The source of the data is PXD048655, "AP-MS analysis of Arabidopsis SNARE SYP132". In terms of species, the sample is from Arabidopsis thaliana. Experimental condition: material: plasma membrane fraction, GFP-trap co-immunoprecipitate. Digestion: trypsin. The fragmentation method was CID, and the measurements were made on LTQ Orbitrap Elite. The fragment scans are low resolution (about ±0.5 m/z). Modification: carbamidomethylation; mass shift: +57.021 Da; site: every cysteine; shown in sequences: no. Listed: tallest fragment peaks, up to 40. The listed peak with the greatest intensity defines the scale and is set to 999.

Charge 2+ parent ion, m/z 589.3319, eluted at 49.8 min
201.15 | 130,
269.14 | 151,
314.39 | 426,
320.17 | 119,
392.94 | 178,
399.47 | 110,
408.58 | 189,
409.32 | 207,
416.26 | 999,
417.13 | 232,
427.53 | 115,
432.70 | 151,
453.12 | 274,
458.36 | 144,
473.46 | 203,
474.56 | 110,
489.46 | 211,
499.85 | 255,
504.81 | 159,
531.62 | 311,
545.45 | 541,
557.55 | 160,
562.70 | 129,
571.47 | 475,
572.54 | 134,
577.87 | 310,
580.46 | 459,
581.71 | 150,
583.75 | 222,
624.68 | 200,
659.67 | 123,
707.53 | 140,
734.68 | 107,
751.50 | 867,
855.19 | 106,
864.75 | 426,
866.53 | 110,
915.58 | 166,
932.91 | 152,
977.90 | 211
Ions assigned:
y4	416.26
y5 +D	531.62
y7 +YG	751.50
y8 +L	864.75
y9 +I	977.90
y9^2	489.46
b2 +SL	201.15
b3 +I	314.39
b4 +L	427.53
b9	932.91
a4 or y4-NH3	399.47
y7-NH3 or a7	734.68
parent-H2O^2	580.46
y4 isotope	417.13
Best hit: SLILYGDGLAR (almost certain)
Monoisotopic mass: 1176.6503 Da
Precursor mass error: -0.9 ppm
Matched intensity: 48%
Cleavages seen: 6 of 10
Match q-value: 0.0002
Neutral mass: 1176.649 Da